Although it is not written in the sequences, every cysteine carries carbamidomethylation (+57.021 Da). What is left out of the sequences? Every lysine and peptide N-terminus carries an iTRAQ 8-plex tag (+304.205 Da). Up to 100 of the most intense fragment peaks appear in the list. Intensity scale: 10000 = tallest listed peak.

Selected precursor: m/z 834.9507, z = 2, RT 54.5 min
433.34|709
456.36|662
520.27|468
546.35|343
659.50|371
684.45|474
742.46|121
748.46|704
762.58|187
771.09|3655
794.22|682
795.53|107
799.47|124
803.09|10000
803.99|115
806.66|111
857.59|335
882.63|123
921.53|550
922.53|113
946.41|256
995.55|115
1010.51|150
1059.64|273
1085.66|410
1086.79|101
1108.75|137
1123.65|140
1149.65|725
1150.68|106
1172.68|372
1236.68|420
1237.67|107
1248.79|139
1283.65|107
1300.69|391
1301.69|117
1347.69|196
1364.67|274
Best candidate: QLLM[+15.9949]DLDVVM[+15.9949]R (0.99)
Calculated mass: 1667.8893 Da
Error: -1.5 ppm
Matched intensity: 19%
Bond coverage: 5 of 10
Protein: mitogen-activated protein kinase kinase (Map2k4, A0ABK0L269)
Protein positions: 180-190
Neutral mass: 1667.887 Da
Explained peaks:
520.27  y4
748.46  y6
1236.68  y10
433.34  b1
546.35  b2
659.50  b3
921.53  b5
1149.65  b7
922.53  b5 13C
1150.68  b7 13C
1237.67  y10 13C

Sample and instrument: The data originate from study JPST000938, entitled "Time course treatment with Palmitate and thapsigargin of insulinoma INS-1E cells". This one is from Rattus rattus. The peptides result from digestion with trypsin. Note that the data were acquired on LTQ Orbitrap Velos with CID fragmentation. Fragments were measured at unit resolution, so match them within 0.5 m/z.